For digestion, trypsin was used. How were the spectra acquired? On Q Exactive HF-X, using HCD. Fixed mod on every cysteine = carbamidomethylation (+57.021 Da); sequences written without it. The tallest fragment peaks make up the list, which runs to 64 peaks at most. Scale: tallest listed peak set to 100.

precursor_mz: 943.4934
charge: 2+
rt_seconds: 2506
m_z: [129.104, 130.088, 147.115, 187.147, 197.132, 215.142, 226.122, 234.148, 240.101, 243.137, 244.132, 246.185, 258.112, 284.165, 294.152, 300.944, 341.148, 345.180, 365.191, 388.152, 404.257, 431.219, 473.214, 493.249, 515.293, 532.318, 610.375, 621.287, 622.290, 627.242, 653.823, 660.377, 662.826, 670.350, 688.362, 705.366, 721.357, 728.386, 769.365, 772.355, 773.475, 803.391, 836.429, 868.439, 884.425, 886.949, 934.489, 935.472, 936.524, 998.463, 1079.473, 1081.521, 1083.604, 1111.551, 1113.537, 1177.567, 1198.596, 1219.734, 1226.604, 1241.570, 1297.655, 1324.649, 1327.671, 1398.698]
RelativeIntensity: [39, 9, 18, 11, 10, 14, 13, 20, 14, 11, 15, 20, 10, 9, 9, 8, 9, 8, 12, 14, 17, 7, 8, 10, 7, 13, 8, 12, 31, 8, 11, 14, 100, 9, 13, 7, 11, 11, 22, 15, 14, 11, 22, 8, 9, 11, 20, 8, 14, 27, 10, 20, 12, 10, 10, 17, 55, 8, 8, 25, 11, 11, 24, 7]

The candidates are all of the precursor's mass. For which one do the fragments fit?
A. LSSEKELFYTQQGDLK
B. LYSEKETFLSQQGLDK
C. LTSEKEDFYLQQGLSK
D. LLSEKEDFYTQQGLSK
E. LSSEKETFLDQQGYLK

Answer: C, LTSEKEDFYLQQGLSK. The counts of b and y ions that match are 5 for A, 5 for B, 16 for C, 7 for D and 2 for E.

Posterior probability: 0.99
Annotation: y1 +K = 147.115; y2 +S = 234.148; y4 +GL = 404.257; y5 +Q = 532.318; y6 +Q = 660.377; y8 +YL = 936.524; y9 +F = 1083.604; y11 +ED = 1327.671; y12^2 +K = 728.386; y14^2 +SE = 836.429; y15^2 +T = 886.949; b2 +LT = 215.142; b4 +SE = 431.219; b6 +KE = 688.362; b7 +D = 803.391; b9 +FY = 1113.537; b10 +L = 1226.604; y1-H2O = 129.104; y1-NH3 = 130.088; y5-NH3 = 515.293; b2-H2O = 197.132; b3-H2O = 284.165; b6-H2O = 670.350; a2 = 187.147; p-H2O^2 = 934.489; internal SEK = 345.180
Probable co-eluting peptide: EQTGNDPM(ox)EVFEQAM(ox)K, charge 2, m/z 943.41; its peaks: b2 = 258.112; y2 = 294.152; y3 = 365.191; y4 = 493.249; y6 = 769.365; y7 = 868.439; y10 = 1241.570